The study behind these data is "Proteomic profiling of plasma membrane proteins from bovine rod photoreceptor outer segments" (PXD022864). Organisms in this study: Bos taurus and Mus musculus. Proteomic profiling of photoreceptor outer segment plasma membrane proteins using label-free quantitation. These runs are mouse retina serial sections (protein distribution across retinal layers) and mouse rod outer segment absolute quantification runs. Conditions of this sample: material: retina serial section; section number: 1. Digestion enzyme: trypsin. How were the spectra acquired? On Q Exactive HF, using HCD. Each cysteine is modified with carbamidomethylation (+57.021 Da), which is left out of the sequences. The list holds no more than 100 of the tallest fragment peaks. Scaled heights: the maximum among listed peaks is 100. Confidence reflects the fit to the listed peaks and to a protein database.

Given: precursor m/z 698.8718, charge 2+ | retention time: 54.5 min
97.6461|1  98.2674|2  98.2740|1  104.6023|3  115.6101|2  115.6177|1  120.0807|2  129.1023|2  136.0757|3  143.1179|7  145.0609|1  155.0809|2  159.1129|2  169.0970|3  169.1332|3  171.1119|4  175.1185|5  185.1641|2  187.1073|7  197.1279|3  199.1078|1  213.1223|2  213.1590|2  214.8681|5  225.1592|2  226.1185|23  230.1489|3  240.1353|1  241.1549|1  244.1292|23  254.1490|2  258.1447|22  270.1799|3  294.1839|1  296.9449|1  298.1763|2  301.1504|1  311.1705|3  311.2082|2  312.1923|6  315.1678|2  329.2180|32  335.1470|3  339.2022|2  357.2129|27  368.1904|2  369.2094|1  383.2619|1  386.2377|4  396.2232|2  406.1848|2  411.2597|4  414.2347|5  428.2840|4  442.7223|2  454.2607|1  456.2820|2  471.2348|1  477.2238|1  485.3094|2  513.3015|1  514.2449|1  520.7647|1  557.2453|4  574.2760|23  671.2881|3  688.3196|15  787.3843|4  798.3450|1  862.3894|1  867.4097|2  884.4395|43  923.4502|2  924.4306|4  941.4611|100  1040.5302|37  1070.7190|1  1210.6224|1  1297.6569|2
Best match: VSGLVGPVNPAACR
Probability correct: 0.99
Modifications: only the fixed ones
Molecular formula: C59H101N19O18S
Backbone bonds with an ion: 13 of 13
Observed mass: 1395.729 Da
What each peak is:
* 143.1179 = int. GL-CO
* 145.0609 = int. SG
* 155.0809 = int. GP
* 159.1129 = a2
* 169.0970 = b2-H2O
* 169.1332 = int. PV-CO
* 171.1119 = int. GL
* 175.1185 = y1
* 185.1641 = int. LV-CO
* 187.1073 = b2
* 197.1279 = int. PV
* 213.1590 = int. LV
* 226.1185 = b3-H2O
* 240.1353 = int. PAA
* 244.1292 = b3
* 254.1490 = int. VGP
* 258.1447 = int. SGL
* 270.1799 = int. GLV
* 311.1705 = int. PVN
* 329.2180 = a4
* 335.1470 = y2
* 339.2022 = b4-H2O
* 357.2129 = b4
* 368.1904 = int. GPVN
* 406.1848 = y3
* 428.2840 = a5
* 442.7223 = y8^2
* 456.2820 = b5
* 471.2348 = y9^2
* 477.2238 = y4
* 485.3094 = a6
* 513.3015 = b6
* 520.7647 = y10^2
* 557.2453 = y5-NH3
* 574.2760 = y5
* 671.2881 = y6-NH3
* 688.3196 = y6
* 787.3843 = y7
* 867.4097 = y8-NH3
* 884.4395 = y8
* 924.4306 = y9-NH3
* 941.4611 = y9
* 1040.5302 = y10
* 1210.6224 = y12
* 1297.6569 = y13